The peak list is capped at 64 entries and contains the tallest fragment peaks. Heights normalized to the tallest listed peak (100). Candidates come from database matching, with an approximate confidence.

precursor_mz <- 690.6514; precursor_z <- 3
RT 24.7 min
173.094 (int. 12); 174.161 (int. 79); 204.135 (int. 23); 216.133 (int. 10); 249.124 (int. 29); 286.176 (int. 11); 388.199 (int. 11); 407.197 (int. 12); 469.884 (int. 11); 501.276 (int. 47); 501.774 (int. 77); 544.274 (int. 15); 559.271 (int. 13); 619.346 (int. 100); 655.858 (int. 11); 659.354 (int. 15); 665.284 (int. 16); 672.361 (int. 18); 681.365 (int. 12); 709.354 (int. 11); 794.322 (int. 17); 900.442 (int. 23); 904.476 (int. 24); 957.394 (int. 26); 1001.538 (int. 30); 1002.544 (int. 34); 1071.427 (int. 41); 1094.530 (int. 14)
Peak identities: b2 216.133 | y3 407.197 | b5 559.271 | y5 665.284 | b6 672.361 | y6 794.322 | b8 900.442 | y7 957.394 | y8 1071.427
Rank 1: SKDLDINNVNYEEEMEK, probability 99%
Formula: C86H136N22O35S; Monoisotopic mass: 2068.9259 Da; Backbone bonds with an ion: 9 of 16; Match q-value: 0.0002; Measured neutral mass: 2068.932 Da

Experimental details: Sample details: organism: Plasmodium falciparum; strain: NF54; extract: streptavidin pull-down of biotinylated proteins; method: nanoLC-MS/MS Orbitrap Exploris 480 DDA positive mode. The protease used was trypsin. Acquired with HCD fragmentation.